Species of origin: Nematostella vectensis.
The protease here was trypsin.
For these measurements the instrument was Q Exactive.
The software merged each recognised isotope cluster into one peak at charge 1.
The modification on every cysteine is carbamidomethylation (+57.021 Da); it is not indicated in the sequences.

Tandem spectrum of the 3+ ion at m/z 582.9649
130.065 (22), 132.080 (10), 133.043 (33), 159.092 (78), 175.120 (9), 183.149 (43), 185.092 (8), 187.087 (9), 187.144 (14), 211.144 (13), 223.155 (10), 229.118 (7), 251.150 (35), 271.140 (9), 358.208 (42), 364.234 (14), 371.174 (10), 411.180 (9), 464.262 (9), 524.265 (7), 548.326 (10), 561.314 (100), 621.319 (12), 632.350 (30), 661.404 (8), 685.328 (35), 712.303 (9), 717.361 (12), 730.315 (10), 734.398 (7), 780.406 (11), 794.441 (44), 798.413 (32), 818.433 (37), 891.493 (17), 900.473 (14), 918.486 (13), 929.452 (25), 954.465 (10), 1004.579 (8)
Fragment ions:
ion	m/z
y1 +R	175.12
y4 +FAA	464.26
y5 +P	561.31
y6 +A	632.35
y7 +W	818.43
b2 +HL	251.15
b6	685.33
b7 +I	798.41
b8 +M	929.45
b7-H2O	780.41
a2	223.16
internal-DI	229.12
W immonium	159.09
Sequence: HLGYVDIMWAPFAAR
Probability: 99%
Monoisotopic mass: 1745.8712 Da
Intensity explained: 50%
Species: Nematostella vectensis
Precursor neutral mass: 1745.873 Da
Stretches of unproven order: H1-L2, G3-D6, F12-A14